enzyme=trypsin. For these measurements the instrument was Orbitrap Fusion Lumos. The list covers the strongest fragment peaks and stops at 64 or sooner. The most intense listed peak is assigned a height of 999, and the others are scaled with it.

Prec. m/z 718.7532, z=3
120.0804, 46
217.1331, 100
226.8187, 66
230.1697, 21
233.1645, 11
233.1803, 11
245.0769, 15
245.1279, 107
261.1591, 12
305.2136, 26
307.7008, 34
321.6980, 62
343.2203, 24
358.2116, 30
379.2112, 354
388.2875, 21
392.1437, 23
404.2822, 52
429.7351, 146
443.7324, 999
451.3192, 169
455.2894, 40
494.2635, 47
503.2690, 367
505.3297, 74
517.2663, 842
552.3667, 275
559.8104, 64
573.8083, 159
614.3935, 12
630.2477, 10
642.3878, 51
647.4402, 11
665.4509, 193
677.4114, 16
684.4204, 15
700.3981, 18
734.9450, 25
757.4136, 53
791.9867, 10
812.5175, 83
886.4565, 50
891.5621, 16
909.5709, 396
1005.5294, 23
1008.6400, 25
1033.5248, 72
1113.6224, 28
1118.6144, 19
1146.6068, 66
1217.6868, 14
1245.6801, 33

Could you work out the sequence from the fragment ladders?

The precursor appears at m/z 718.7532 with charge 3+; its neutral mass is 2153.238 Da.

y ladder, read from the C-terminal end, beginning with water plus a proton (19.018):
y1 451.3192: +432.3014 = K(+304.21)
y2 552.3667: +101.0475 = T
y3 665.4509: +113.0842 = L/I
y4 812.5175: +147.0666 = F
y5 909.5709: +97.0534 = P
y6 1008.6400: +99.0691 = V
From the final y ion to the full peptide (MH+): 1145.61 = a gap, not read here

b fragments, read from the N-terminus, starting with one proton (1.007):
b1 404.2822: +403.2749 = V with the terminal +304.21
b2 505.3297: +101.0475 = T
b3 642.3878: +137.0581 = H
b4 757.4136: +115.0258 = D
b5 886.4565: +129.0429 = E
b6 1033.5248: +147.0683 = F
b7 1146.6068: +113.0820 = L/I
b8 1245.6801: +99.0733 = V

It matches [+304.2071]-VTHDEFLVPFLTK[+304.2071], which is 2153.238 Da by calculation. The ladders do not distinguish L from I.

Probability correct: 99%
Annotated peaks:
imm F: 120.0804
int PF-CO: 217.1331
int FL-CO: 233.1645
int DE: 245.0769
int PF: 245.1279
int FL: 261.1591
intact tag: 305.2136
b3^2: 321.6980
int PFL: 358.2116
b4^2: 379.2112
int DEF: 392.1437
b1: 404.2822
b5^2: 443.7324
y1: 451.3192
y5^2: 455.2894
b2: 505.3297
b6^2: 517.2663
y2: 552.3667
b7^2: 573.8083
a3: 614.3935
b3: 642.3878
y3-H2O: 647.4402
y3: 665.4509
b4: 757.4136
y4: 812.5175
b5: 886.4565
y5-H2O: 891.5621
y5: 909.5709
a6: 1005.5294
y6: 1008.6400
b6: 1033.5248
a7: 1118.6144
b7: 1146.6068
a8: 1217.6868
b8: 1245.6801